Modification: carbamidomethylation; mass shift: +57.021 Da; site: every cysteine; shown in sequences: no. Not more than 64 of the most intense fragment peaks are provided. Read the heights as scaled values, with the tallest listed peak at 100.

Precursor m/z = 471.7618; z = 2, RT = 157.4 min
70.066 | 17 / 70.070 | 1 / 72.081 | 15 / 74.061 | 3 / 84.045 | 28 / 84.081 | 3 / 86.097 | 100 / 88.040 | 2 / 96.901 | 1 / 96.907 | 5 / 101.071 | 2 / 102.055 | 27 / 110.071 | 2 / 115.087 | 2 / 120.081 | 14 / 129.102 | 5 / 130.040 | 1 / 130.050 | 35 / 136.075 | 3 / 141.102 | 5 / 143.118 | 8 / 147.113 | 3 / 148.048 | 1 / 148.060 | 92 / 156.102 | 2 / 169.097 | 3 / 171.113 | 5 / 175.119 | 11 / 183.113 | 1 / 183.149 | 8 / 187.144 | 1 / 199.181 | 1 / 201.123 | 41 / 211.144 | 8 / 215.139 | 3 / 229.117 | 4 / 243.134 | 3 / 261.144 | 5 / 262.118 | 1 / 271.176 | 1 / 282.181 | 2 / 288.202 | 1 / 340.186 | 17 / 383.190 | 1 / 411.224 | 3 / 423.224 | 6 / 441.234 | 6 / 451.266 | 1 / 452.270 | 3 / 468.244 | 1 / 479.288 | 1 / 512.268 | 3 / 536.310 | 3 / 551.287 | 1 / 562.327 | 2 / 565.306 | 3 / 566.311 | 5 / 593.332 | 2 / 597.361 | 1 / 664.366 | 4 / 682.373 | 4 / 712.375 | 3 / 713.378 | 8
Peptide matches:
1. APLETLGLE - 0.98
Bonds covered: 6 of 8
Observed mass: 941.509 Da
Peptide ends: one end was not made by the enzyme
Ions assigned: 70.066: imm P; 74.061: imm T; 84.045: imm E-H2O; 86.097: imm L/I; 102.055: imm E; 130.050: y1-H2O+; 141.102: a2+; 143.118: int LG-CO; 148.060: y1+; 169.097: b2+; 171.113: int LG; 183.149: int PL-CO; 187.144: int TL-CO; 211.144: int PL; 215.139: int TL; 243.134: y2-H2O+; 261.144: y2+; 282.181: b3+; 340.186: int PLE; 411.224: b4+; 441.234: int PLET; 512.268: b5+; 664.366: b7-H2O+; 682.373: b7+

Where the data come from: The sample: organism: cyanobacterial consortium (Candidatus Phormidium alkaliphilum with heterotrophic bacteria); material: cell pellet; treatment: 13C-bicarbonate (2% 13C); setting: stirred photobioreactor, 16:8 h light:dark. Proteins were subjected to digestion with trypsin. Acquisition details: instrument Q Exactive, fragmentation HCD.